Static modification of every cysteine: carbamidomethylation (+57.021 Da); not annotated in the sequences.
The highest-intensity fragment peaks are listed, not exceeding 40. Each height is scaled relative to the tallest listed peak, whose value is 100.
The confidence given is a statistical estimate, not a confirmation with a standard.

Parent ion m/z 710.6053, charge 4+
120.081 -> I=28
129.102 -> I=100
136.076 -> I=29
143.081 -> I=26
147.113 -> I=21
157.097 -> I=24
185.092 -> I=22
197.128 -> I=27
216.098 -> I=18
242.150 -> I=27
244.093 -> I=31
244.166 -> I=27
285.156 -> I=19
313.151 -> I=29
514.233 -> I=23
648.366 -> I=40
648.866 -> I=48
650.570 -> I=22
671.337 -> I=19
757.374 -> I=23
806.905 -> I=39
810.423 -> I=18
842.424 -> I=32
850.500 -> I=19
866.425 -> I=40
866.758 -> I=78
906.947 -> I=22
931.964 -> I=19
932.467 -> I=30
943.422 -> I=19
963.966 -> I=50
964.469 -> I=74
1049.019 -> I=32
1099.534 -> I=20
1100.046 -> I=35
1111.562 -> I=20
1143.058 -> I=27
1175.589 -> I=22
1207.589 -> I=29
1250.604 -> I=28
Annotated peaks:
y1 +K: 147.113
y4 +YM(+15.99)G: 514.233
y13(2+): 757.374
y14(2+) +V: 806.905
y15(2+) +A: 842.424
y16(2+) +E: 906.947
y17(2+) +N: 963.966
y19(2+) +GI: 1049.019
y20(2+) +T: 1099.534
y21(2+) +S: 1143.058
y24(2+) +SGA: 1250.604
y25(3+) +P: 866.425
b2 +AA: 143.081
b3 +V: 242.150
y1-H2O: 129.102
y7-H2O: 810.423
y17-CH4SO(2+): 931.964
internal-SGA: 216.098
internal-GIN: 285.156
internal-PSGA: 313.151
imm Y: 136.076
y25(3+) M+1: 866.758
y17-CH4SO(2+) M+1: 932.467
y17(2+) M+1: 964.469
y20(2+) M+1: 1100.046
Likeliest peptide: AAVPSGASTGINEAVELRDGDKSVYM(+15.99)GK isolated at M+1 [very strong, 99%]
Modifications: oxidation on M26 | Theoretical neutral mass: 2837.3865 Da | Bonds covered: 13 of 27 | Neutral mass: 2838.392 Da (M+1 peak) | Order not shown by the fragments: S5-A7, G10-I11, E16-V24, Y25-G27

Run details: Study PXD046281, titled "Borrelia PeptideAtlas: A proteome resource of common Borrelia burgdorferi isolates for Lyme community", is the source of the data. Sample: Borreliella burgdorferi. The sample: run type: fraction series; strain: B31-5A4; extract: total proteome, high pH reversed-phase fractionation; fraction: fraction 1.